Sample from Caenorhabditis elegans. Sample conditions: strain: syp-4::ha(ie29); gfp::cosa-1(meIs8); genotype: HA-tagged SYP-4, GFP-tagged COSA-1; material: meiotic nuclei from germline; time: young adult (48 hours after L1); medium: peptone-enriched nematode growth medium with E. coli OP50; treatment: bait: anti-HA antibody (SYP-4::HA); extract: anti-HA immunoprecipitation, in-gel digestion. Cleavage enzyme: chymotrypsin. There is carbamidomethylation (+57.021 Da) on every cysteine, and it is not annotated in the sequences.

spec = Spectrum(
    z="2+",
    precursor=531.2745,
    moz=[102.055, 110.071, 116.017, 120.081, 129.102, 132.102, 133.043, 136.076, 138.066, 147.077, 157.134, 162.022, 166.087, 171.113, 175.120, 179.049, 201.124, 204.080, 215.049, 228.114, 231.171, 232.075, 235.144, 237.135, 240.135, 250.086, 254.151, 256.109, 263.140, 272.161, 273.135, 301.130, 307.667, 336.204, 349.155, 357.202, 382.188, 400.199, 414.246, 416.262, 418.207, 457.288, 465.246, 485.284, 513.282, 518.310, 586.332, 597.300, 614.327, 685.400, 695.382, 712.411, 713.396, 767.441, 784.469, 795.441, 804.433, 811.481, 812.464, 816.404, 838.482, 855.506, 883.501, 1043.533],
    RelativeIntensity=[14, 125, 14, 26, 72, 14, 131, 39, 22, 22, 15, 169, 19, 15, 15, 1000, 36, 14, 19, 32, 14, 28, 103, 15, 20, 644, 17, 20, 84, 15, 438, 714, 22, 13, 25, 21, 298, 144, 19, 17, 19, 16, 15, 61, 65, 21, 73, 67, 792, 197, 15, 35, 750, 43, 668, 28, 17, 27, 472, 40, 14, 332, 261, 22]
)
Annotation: [(179.049, "y1 +C"), (250.086, "y2 +A"), (349.155, "y3 +V"), (414.246, "b4"), (485.284, "b5 +A"), (614.327, "b6 +E"), (307.667, "b6²⁺"), (713.396, "b7 +V"), (357.202, "b7²⁺"), (812.464, "b8 +V"), (883.501, "b9 +A"), (232.075, "y2-H2O"), (597.300, "b6-NH3"), (695.382, "b7-H2O"), (795.441, "b8-NH3"), (457.288, "a5"), (586.332, "a6"), (685.400, "a7"), (784.469, "a8"), (855.506, "a9"), (171.113, "int(LG)"), (201.124, "int(SL)"), (102.055, "immonium E"), (133.043, "immonium C(cam)")]
Possible sequences:
1. RSLGAEVVAC [99%]
Precursor mass error: +0.9 ppm
Share of listed intensity explained: 67%
Bonds covered: 6 of 9
Taxon: Caenorhabditis elegans
Residues whose order the peaks leave open: R1-G4